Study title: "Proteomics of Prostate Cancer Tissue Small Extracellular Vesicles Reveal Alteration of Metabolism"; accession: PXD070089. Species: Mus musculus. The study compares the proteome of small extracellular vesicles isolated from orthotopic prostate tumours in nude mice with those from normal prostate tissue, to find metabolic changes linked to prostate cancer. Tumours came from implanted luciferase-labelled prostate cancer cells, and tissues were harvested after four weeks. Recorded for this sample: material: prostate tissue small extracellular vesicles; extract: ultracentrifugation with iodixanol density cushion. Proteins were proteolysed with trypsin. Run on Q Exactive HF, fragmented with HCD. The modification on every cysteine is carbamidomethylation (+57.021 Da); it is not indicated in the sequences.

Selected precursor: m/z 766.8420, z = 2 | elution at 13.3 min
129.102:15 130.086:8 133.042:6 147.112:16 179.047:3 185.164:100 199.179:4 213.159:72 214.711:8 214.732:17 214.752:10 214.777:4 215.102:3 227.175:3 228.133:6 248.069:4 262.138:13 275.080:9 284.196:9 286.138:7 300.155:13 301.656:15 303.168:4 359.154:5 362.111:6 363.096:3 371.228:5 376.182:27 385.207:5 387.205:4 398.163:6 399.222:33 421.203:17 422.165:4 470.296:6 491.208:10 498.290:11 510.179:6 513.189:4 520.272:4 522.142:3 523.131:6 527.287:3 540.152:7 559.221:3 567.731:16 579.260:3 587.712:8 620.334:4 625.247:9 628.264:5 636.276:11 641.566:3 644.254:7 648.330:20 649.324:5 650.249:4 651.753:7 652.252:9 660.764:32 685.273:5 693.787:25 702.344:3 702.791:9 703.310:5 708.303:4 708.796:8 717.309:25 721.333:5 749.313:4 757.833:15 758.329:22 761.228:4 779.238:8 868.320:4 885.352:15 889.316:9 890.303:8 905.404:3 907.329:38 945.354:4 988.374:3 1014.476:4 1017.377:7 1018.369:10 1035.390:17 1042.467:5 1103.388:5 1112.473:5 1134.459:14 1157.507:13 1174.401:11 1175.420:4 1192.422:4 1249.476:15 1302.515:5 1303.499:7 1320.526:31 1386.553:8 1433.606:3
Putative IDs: not identified
Observed mass: 1531.669 Da